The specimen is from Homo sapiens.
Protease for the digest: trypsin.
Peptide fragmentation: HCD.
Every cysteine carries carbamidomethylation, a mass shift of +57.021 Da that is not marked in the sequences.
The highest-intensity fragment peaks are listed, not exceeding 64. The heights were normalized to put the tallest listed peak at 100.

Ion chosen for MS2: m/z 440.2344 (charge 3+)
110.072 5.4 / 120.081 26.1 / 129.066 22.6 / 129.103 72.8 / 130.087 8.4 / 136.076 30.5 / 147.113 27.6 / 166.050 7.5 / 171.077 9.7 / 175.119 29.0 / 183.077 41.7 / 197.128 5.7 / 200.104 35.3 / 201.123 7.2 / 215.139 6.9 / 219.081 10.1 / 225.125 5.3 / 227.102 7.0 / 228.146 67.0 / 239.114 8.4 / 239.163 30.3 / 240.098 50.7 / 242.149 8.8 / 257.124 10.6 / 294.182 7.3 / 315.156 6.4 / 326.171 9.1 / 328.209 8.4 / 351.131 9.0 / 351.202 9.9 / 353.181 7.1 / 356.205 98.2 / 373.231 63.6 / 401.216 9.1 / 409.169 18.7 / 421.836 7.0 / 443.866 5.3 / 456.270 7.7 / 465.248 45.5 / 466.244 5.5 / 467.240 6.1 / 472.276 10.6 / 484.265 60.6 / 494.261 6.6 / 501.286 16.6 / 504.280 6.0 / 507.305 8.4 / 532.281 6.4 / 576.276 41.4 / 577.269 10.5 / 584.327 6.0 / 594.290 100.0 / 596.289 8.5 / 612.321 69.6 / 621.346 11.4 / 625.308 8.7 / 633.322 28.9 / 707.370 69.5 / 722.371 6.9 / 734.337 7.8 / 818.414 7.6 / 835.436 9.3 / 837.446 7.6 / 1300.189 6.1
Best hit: RAQQQLENGFK - firm
Theoretical neutral mass: 1317.6789 Da; Error: +1.8 ppm; Matched intensity: 59%; Neutral mass: 1317.681 Da; Residues the ladder does not order: R1-A2
Annotation: {"imm. F": 120.081, "y1-18": 129.103, "y1-17": 130.087, "y1": 147.113, "internal AQ": 200.104, "b2": 228.146, "internal QL": 242.149, "internal QQ": 257.124, "y2": 294.182, "a3": 328.209, "y3": 351.202, "b3": 356.205, "a4": 456.270, "y4": 465.248, "b4-17": 467.240, "b4": 484.265, "y5-18": 576.276, "y5-17": 577.269, "a5": 584.327, "y5": 594.290, "b5": 612.321, "y6": 707.370, "y7-17": 818.414, "y7": 835.436}